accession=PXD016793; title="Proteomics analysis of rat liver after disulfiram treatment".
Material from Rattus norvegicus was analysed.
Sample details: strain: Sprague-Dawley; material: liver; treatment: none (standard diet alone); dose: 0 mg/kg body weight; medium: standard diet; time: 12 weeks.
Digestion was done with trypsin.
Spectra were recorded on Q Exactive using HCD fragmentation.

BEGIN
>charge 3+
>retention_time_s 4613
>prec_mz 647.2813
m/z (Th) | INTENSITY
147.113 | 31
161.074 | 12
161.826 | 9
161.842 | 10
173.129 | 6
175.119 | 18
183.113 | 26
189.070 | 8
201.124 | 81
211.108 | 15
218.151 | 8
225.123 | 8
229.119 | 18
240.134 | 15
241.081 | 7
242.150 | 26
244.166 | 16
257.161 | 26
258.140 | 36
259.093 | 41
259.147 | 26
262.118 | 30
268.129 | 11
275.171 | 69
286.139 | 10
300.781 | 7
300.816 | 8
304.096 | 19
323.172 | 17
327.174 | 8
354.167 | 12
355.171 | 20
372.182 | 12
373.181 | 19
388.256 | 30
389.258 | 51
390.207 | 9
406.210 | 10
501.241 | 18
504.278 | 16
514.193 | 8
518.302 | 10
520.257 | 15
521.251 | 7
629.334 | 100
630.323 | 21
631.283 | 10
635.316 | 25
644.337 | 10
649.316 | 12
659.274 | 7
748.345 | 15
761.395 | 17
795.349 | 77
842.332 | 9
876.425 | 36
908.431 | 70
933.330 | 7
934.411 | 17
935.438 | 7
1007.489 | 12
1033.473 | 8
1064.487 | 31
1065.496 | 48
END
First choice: GNKDEDNC[+57.0215]VIC[+57.0215]MDTIR
ID confidence: secure
Other candidates: none close
PTMs: carbamidomethylation on C8 and carbamidomethylation on C11
Monoisotopic mass: 1938.8234 Da
Intensity explained: 20%
Bond coverage: 8 of 15
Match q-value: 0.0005
Taxon: Rattus norvegicus
Measured neutral mass: 1938.822 Da
Order not shown by the fragments: G1-D6, N7-C8, T14-I15
Ions assigned: 175.119 [y1 +R], 389.258 [y3 +TI], 504.278 [y4 +D], 635.316 [y5 +M], 795.349 [y6 +C[+57.0215]], 908.431 [y7 +I], 1007.489 [y8 +V], 659.274 [b6], 933.330 [b8 +NC[+57.0215]]
Further peaks fit a co-eluting peptide: EVGMDLQNMGAK [z=2] - 147.113 [y1], 218.151 [y2], 229.119 [b2], 275.171 [y3], 286.139 [b3], 406.210 [y4], 520.257 [y5], 761.395 [y7], 876.425 [y8], 1064.487 [y10]